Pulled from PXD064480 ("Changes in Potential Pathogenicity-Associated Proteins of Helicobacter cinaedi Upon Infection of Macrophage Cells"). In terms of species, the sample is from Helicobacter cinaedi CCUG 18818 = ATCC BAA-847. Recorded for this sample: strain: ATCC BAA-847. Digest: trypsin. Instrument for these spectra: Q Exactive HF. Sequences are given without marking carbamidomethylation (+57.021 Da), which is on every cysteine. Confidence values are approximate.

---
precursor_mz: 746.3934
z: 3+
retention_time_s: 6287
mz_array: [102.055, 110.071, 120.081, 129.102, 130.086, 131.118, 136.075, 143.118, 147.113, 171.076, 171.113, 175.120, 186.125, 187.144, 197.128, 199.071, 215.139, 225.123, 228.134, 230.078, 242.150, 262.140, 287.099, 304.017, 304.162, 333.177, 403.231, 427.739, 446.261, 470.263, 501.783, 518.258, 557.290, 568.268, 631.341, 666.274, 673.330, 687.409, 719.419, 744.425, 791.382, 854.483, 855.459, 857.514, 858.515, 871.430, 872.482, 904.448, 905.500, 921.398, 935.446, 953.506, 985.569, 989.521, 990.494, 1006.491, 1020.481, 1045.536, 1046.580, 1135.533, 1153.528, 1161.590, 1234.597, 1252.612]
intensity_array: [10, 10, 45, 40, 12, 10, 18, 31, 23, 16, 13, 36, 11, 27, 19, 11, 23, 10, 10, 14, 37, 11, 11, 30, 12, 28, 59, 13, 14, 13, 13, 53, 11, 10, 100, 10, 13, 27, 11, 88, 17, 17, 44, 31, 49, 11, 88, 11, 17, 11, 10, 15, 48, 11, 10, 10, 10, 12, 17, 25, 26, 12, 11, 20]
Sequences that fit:
  ITATTKYDDGSVIQILDVER	confident
Calculated monoisotopic mass: 2236.1587 Da; Error: -0.1 ppm; Cleavages seen: 10 of 19; Residues the ladder does not order: I1-T2, A3-S11
Interpreted peaks: 102.055 -> imm E | 136.075 -> imm Y | 175.120 -> y1 | 187.144 -> a2 | 197.128 -> b2-H2O | 215.139 -> b2 | 242.150 -> int(IQ) | 304.162 -> y2 | 403.231 -> y3 | 427.739 -> y7-H2O++ | 470.263 -> b5-H2O | 518.258 -> y4 | 568.268 -> b11-H2O++ | 631.341 -> y5 | 744.425 -> y6 | 855.459 -> y7-NH3 | 872.482 -> y7 | 985.569 -> y8 | 1135.533 -> b11-H2O | 1153.528 -> b11 | 1234.597 -> b12-H2O | 1252.612 -> b12